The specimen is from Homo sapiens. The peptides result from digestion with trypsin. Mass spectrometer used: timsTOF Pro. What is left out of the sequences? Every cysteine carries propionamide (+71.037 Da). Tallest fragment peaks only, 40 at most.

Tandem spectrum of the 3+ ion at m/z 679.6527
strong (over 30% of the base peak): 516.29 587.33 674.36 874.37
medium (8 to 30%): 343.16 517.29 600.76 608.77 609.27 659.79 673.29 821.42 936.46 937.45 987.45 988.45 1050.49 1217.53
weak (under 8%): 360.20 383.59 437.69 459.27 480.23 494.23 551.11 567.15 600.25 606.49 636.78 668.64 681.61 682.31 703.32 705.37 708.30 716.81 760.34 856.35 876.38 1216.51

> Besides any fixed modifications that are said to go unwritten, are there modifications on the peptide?
No, none to report.

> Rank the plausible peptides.
TGFHETSNINDFSAGVANR
Confidence in the match: 99%

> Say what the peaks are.
int(IND) 343.16
y3 360.20
b8++ 437.69
y4 459.27
b9++ 494.23
y5 516.29
y6 587.33
b11-NH3++ 600.25
b11++ 608.77
b11++ isotope 609.27
b6 673.29
y7 674.36
b12++ 682.31
b13-H2O++ 716.81
b7 760.34
y8 821.42
b8-H2O 856.35
b8 874.37
y9 936.46
b9 987.45
b9 isotope 988.45
y10 1050.49
b11 1216.51
b11 isotope 1217.53

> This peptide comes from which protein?
Glutamine synthetase (GLUL, P15104), residues 301 to 319.

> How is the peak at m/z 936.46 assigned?
m/z 936.46 = y9; the last 9 residues (DFSAGVANR), charge 1+.

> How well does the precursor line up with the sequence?
The mass error is +0.7 ppm, as the calculated m/z is 679.6522.